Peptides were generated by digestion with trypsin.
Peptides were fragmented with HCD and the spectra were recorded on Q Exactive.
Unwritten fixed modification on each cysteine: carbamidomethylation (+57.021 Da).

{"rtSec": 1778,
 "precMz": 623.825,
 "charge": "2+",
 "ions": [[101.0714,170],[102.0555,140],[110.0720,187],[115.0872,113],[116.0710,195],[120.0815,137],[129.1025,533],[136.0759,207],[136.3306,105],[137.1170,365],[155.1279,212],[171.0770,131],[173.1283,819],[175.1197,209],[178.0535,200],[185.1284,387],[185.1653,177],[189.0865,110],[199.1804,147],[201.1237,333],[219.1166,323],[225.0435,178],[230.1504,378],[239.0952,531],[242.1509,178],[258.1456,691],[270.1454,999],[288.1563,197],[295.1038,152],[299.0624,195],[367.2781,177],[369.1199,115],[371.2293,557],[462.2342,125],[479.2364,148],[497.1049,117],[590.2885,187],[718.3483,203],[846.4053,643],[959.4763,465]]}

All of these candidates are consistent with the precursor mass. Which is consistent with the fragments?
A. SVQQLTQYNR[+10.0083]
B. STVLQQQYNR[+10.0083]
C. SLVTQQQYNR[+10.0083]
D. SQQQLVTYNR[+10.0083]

Choice B (STVLQQQYNR[+10.0083]). Counting the matched b and y ions gives 3 for A, 8 for B, 6 for C and 2 for D.

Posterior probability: 0.99
Matched peaks: 185.1284: y1; 462.2342: y3; 590.2885: y4; 718.3483: y5; 846.4053: y6; 959.4763: y7; 189.0865: b2; 288.1563: b3; 171.0770: b2-H2O; 270.1454: b3-H2O; 101.0714: Q immonium; 136.0759: Y immonium